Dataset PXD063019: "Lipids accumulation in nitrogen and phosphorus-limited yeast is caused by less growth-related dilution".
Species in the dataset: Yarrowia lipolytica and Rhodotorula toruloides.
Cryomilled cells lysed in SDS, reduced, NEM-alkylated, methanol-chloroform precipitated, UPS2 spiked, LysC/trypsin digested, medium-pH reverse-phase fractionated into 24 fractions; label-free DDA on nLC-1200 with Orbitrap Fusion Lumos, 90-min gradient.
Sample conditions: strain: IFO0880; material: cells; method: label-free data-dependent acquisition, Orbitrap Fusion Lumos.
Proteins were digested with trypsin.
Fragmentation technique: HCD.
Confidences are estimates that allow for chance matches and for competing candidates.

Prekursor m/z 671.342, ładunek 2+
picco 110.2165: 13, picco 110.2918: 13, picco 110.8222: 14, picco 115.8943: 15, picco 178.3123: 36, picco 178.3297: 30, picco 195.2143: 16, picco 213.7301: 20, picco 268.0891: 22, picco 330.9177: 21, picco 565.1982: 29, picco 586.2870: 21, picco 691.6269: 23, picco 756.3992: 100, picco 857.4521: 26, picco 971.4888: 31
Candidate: IEQNTPAPASSAR - 90%
Mods: none
Elemental formula: C55H92N18O21
Monoisotopic mass: 1340.6684 Da
Intensity explained: 41%
Bonds covered: 3 of 12
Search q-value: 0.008
Observed mass: 1340.669 Da
Ion assignments: b5 (586.2870), y8 (756.3992), y9 (857.4521), y10 (971.4888)